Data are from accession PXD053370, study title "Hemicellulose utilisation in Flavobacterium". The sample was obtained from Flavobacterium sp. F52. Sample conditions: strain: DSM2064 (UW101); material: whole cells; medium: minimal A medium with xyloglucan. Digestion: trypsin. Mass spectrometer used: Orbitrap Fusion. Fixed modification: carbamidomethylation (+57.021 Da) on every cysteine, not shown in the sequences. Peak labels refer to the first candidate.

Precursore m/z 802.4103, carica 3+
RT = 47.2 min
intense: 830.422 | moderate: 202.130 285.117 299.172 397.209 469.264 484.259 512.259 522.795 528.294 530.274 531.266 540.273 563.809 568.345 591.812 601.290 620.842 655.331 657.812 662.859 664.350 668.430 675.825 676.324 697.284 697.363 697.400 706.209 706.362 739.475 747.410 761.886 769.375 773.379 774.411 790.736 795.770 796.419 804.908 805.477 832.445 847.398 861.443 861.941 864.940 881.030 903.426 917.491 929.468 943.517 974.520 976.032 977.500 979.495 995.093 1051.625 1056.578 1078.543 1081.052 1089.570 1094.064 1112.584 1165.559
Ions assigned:
830.422  y7+
977.500  y8+ +F
1078.543  y9+ +T
1165.559  y10+ +S
675.825  y12++ +AN
530.274  b5+
531.266  y9-NH3++
929.468  y17-H2O++
512.259  b5-H2O+
796.419  precursor-H2O+++
299.172  int(LAN)
676.324  y12++ iso1
Peptide matches:
1) EVMGILADLLANSTFPENELTK (fairly confident, 90%)
Modifications: none | Formula: C106H173N25O36S | Calculated monoisotopic mass: 2404.2196 Da | Backbone bonds with an ion: 6 of 21 | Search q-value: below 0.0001